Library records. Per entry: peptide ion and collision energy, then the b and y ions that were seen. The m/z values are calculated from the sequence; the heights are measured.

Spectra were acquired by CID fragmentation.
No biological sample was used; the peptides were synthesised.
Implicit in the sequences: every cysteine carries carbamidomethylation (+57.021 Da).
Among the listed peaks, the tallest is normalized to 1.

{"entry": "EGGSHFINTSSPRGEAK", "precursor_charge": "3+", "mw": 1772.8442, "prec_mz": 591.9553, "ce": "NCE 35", "x": [218.150,372.704,421.693,466.743,468.184,523.765,580.307,615.252,653.841,657.368,714.337,722.371,744.400,778.858,794.397,814.377,831.432], "i": [0.40,0.02,0.05,0.05,0.05,0.07,0.79,0.05,0.28,0.07,0.02,0.14,0.05,1.00,0.02,0.21,0.02], "assignment": ["y2","y7 2+","b8 2+","y9 2+","b5","y10 2+","y11 2+","b6","y12 2+","y6","b14 2+","y13 2+","y7","b15 2+","y15 2+","b16 2+","y8"]}

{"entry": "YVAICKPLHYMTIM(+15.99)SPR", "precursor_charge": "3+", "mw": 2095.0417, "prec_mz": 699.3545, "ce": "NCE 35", "x": [263.139,334.176,359.204,416.723,447.260,506.239,507.741,541.794,576.270,607.291,619.323,623.326,632.812,681.339,688.846,720.371,739.370,745.386,795.912,825.402,851.411,869.430,881.944,912.946,917.462,945.523,966.996,1014.475,1082.582,1151.534,1361.670], "i": [0.08,0.07,0.01,0.02,0.02,0.03,0.02,0.03,0.05,0.03,0.04,0.09,0.04,0.18,0.04,0.10,0.03,0.08,0.02,0.36,0.12,0.02,0.21,0.02,1.00,0.02,0.03,0.10,0.02,0.01,0.02], "assignment": ["b2","b3","y3","b7 2+","b4","y4","y8 2+","b9 2+","y9 2+","b5","y5","b10 2+","y10 2+","y11 2+","b11 2+","y6","b12 2+","y12 2+","b13 2+","y13 2+","y7","b14 2+","y14 2+","b15 2+","y15 2+","b8","y16 2+","y8","b9","y9","y11"]}

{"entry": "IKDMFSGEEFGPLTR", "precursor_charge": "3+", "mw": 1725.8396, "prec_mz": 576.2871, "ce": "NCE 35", "x": [175.119,242.186,243.655,244.631,272.166,276.167,345.700,357.213,389.251,390.191,410.222,454.713,474.743,486.303,488.254,503.254,519.234,543.325,546.770,592.768,620.304,621.279,635.322,669.805,685.824,690.393,722.354,726.347,743.338,776.871,779.376,807.385,819.436,908.418,948.479,1005.500,1037.461,1184.529,1241.551], "i": [0.02,0.04,0.22,0.01,0.09,0.10,0.15,0.02,0.08,0.03,0.03,0.17,0.02,0.76,0.08,0.06,0.27,1.00,0.15,0.12,0.08,0.31,0.13,0.02,0.02,0.52,0.09,0.04,0.13,0.03,0.06,0.07,0.13,0.12,0.01,0.02,0.18,0.05,0.06], "assignment": ["y1","b2","y4 2+","b4 2+","y5 2+","y2","y6 2+","b3","y3","b7 2+","y7 2+","b8 2+","y8 2+","y4","b4","y9 2+","b9 2+","y5","y10 2+","b10 2+","y11 2+","b11 2+","b5","b12 2+","y12 2+","y6","b6","b13 2+","y13 2+","b14 2+","b7","y14 2+","y7","b8","y8","y9","b9","b10","b11"]}

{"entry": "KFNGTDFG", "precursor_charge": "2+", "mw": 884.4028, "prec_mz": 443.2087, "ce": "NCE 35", "x": [223.108,224.121,276.171,332.158,338.135,390.214,405.693,496.204,548.283,610.247,663.310,757.315,810.378], "i": [0.34,0.03,0.09,0.02,0.11,0.20,1.00,0.17,0.23,0.09,0.94,0.02,0.25], "assignment": ["y2","b4 2+","b2","b6 2+","y3","b3","b7 2+","y5","b5","y6","b6","y7","b7"]}

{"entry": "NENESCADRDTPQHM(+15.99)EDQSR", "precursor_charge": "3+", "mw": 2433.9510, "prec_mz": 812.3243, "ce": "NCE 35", "x": [244.093,358.136,390.210,391.161,459.690,487.178,505.237,523.720,572.246,574.210,622.770,634.279,646.744,734.241,758.334,759.300,781.315,827.829,851.366,901.347,918.373,920.305,931.381,965.868,974.897,1023.382,1039.419,1046.432,1087.411,1096.440,1143.485,1191.433,1244.532,1292.481,1517.592], "i": [0.04,0.04,0.31,0.07,0.13,0.09,0.09,0.02,0.22,0.02,1.00,0.16,0.02,0.02,0.44,0.16,0.29,0.07,0.02,0.09,0.16,0.11,0.16,0.18,0.49,0.33,0.13,0.04,0.13,0.44,0.09,0.62,0.02,0.20,0.07], "assignment": ["b2","b3","y3","y6 2+","y7 2+","b4","y4","y8 2+","y9 2+","b5","y10 2+","y5","b11 2+","b6","y12 2+","b13 2+","y6","b14 2+","y14 2+","b15 2+","y7","b8","y15 2+","b16 2+","y16 2+","b17 2+","y17 2+","y8","b18 2+","y18 2+","y9","b10","y10","b11","b13"]}

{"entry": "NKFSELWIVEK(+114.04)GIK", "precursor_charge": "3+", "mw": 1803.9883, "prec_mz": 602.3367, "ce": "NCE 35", "x": [243.145,260.197,317.218,344.703,390.214,394.237,450.779,453.229,477.246,509.771,543.819,559.356,606.288,623.827,664.882,688.399,708.398,719.372,744.896,773.407,781.932,787.467,829.949,845.980,900.551,905.452,1018.536,1086.631,1117.604,1246.647], "i": [0.03,0.03,0.17,0.01,0.04,0.20,0.24,0.21,0.02,0.26,0.12,0.36,0.02,0.04,0.02,0.63,0.09,0.35,0.18,0.10,0.02,1.00,0.22,0.16,0.24,0.65,0.26,0.01,0.07,0.03], "assignment": ["b2","y2","y3","y5 2+","b3","y6 2+","y7 2+","b7 2+","b4","b8 2+","y8 2+","y4","b5","b10 2+","y10 2+","y5","y11 2+","b6","b11 2+","b12 2+","y12 2+","y6","b13 2+","y13 2+","y7","b7","b8","y8","b9","b10"]}

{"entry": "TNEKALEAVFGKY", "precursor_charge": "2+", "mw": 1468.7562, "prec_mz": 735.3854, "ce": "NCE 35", "x": [310.176,329.182,345.140,367.198,429.222,463.753,473.235,478.756,499.271,514.266,544.273,552.290,563.319,580.801,613.334,627.840,644.848,657.357,684.372,684.862,786.399,813.414,857.436,926.498,956.505,997.535,1103.573,1125.630,1160.595,1254.673,1288.690], "i": [0.14,0.04,0.06,0.18,0.04,0.04,0.08,0.04,0.04,0.70,0.26,0.08,0.12,0.08,0.24,0.08,0.38,0.34,0.48,0.26,0.38,0.34,0.28,0.38,1.00,0.58,0.68,0.18,0.56,0.02,0.04], "assignment": ["y2","b6 2+","b3","y3","b8 2+","y8 2+","b4","b9 2+","y9 2+","y4","b5","b10 2+","y10 2+","b11 2+","y5","y11 2+","b12 2+","b6","y6","y12 2+","b7","y7","b8","y8","b9","y9","b10","y10","b11","y11","b12"]}

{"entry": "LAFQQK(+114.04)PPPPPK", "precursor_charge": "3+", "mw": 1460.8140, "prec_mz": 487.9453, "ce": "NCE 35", "x": [185.128,219.639,244.166,268.166,316.692,332.197,341.218,415.730,438.271,460.255,464.256,501.790,512.782,535.324,561.309,565.819,588.314,609.835,632.377,639.354,658.362,674.872,830.452], "i": [0.09,0.03,0.02,0.03,0.74,0.03,0.05,0.54,0.33,0.09,0.13,0.22,0.03,0.24,0.02,0.04,0.12,0.03,1.00,0.58,0.02,0.13,0.21], "assignment": ["b2","y4 2+","y2","y5 2+","y6 2+","b3","y3","b6 2+","y4","b4","b7 2+","y8 2+","b8 2+","y5","b9 2+","y9 2+","b5","b10 2+","y6","y10 2+","b11 2+","y11 2+","b6"]}

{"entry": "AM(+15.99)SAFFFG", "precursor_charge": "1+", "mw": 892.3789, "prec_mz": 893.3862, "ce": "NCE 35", "x": [306.112,377.149,517.245,524.217,588.282,671.286,675.314,818.354], "i": [0.02,0.02,0.05,0.19,0.03,0.65,0.08,1.00], "assignment": ["b3","b4","y4","b5","y5","b6","y6","b7"]}

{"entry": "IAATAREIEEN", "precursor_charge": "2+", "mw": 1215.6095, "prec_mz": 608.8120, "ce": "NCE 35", "x": [185.128,256.166,262.103,357.213,391.146,395.190,413.743,428.250,430.709,478.264,481.233,504.230,516.751,542.785,552.270,584.352,633.273,713.394,789.374,826.478,860.411,955.521,961.458,1032.496,1084.563,1103.533], "i": [0.05,0.04,0.11,0.05,0.24,0.03,0.04,0.08,0.02,0.16,0.02,0.09,0.29,0.88,0.19,0.13,0.06,0.10,0.17,1.00,0.15,0.71,0.18,0.23,0.46,0.04], "assignment": ["b2","b3","y2","b4","y3","y6 2+","b8 2+","b5","y7 2+","b9 2+","y8 2+","y4","y9 2+","b10 2+","y10 2+","b6","y5","b7","y6","b8","y7","b9","y8","y9","b10","y10"]}

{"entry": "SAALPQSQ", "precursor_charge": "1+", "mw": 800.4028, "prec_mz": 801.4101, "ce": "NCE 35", "x": [459.220,568.309,572.304,643.341,655.341], "i": [1.00,0.05,0.10,0.06,0.12], "assignment": ["y4","b6","y5","y6","b7"]}

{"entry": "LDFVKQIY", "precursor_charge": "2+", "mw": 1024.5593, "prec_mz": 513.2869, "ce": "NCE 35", "x": [182.081,229.118,295.165,366.208,376.187,399.231,423.224,475.255,551.319,603.350,650.387,731.409,797.456,844.493], "i": [0.38,0.02,0.06,0.03,0.13,0.03,0.16,0.10,0.18,0.02,0.14,0.14,0.05,1.00], "assignment": ["y1","b2","y2","b6 2+","b3","y6 2+","y3","b4","y4","b5","y5","b6","y6","b7"]}